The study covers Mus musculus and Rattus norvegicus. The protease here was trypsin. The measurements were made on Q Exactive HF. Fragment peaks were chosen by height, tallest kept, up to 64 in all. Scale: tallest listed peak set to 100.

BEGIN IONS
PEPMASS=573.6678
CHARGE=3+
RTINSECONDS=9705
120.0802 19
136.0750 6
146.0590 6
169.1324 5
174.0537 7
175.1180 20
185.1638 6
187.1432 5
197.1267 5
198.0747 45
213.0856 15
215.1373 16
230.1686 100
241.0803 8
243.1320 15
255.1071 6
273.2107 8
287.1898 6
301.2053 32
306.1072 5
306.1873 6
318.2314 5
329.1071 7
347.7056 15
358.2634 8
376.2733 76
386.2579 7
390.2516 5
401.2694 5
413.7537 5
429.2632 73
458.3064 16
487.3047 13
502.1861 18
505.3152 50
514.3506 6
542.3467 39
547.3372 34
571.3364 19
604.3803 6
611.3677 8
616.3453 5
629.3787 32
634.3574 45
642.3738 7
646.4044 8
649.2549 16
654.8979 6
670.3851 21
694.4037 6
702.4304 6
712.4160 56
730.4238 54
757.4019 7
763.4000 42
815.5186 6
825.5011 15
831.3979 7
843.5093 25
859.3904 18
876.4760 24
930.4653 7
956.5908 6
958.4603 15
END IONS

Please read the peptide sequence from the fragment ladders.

The neutral mass calculated from the precursor m/z 573.6678 and charge 3+ is 1717.982 Da.

y-ion ladder, read starting at the C-terminus, from H2O plus a proton (19.018):
y1 376.2733: +357.2555 = K(+229.16)
y2 505.3152: +129.0419 = E
y3 634.3574: +129.0422 = E
y4 763.4000: +129.0426 = E
y5 876.4760: +113.0760 = L/I
Subtracting the last y ion from MH+: 842.51 = an unread stretch

For the b series, read from the N-terminus and start from a proton (1.007):
b1 301.2053: +300.1980 = A with the terminal +229.16
b2 429.2632: +128.0579 = Q
b3 542.3467: +113.0835 = L/I
b4 629.3787: +87.0320 = S
b5 730.4238: +101.0451 = T
b6 843.5093: +113.0855 = L/I
b7 956.5908: +113.0815 = L/I

Matched peptide: [TMT6plex]-AQLSTILEEEK[TMT6plex]. Calculated mass: 1717.987 Da. The masses do not tell L from I, so that choice is not read from the ladders.

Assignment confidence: 99%
Assignments: 376.27 -> y1 | 505.32 -> y2 | 634.36 -> y3 | 763.40 -> y4 | 876.48 -> y5 | 301.21 -> b1 | 429.26 -> b2 | 542.35 -> b3 | 629.38 -> b4 | 730.42 -> b5 | 843.51 -> b6 | 956.59 -> b7 | 358.26 -> y1-H2O | 487.30 -> y2-H2O | 616.35 -> y3-H2O | 611.37 -> b4-H2O | 712.42 -> b5-H2O | 825.50 -> b6-H2O | 273.21 -> a1 | 401.27 -> a2 | 514.35 -> a3 | 702.43 -> a5 | 815.52 -> a6 | 187.14 -> int(TI-CO) | 197.13 -> int(TI-H2O) | 215.14 -> int(TI) | 243.13 -> int(LE) | 230.17 -> cleaved tag